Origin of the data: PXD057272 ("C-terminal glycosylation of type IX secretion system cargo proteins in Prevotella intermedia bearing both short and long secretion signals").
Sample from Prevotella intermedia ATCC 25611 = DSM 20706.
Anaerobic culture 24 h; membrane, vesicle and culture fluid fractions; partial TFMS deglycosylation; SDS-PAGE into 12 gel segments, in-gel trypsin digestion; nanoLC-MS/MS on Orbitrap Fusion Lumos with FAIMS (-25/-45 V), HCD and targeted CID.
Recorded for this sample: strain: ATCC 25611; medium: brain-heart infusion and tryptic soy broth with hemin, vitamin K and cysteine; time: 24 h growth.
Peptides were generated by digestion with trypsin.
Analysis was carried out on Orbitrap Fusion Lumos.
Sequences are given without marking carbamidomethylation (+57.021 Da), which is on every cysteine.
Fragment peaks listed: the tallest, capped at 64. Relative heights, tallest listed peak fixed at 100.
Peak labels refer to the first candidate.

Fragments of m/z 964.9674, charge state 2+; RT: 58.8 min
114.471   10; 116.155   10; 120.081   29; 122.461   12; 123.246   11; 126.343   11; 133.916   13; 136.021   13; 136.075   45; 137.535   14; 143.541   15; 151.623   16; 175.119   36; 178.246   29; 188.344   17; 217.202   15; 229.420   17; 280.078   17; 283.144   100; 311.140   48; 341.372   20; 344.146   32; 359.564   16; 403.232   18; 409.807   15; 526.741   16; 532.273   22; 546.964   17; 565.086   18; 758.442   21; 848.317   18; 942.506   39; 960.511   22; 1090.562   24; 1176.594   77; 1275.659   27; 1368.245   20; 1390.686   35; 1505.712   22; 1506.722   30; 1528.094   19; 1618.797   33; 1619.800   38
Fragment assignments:
y1 +R: 175.119
y3 +LD: 403.232
y4 +E: 532.273
y6 +IL: 758.442
y7 +W(+15.99): 960.511
y9 +SE: 1176.594
y10 +V: 1275.659
y11 +D: 1390.686
y12 +D: 1505.712
y13 +L: 1618.797
b2 +YF: 311.140
y7-H2O: 942.506
a2: 283.144
int. LDD: 344.146
Imm-F: 120.081
Imm-Y: 136.075
y12 iso1: 1506.722
y13 iso1: 1619.800
Shortlist:
1) YFLDDVSEW(+15.99)ILELDR 90%
Modifications: oxidation on W9; Elemental formula: C89H129N19O29; Matched intensity: 63%; Backbone bonds with an ion: 10 of 14; Taxon: Prevotella intermedia; Precursor neutral mass: 1927.920 Da; Stretches of unproven order: Y1-F2, S7-E8, L13-D14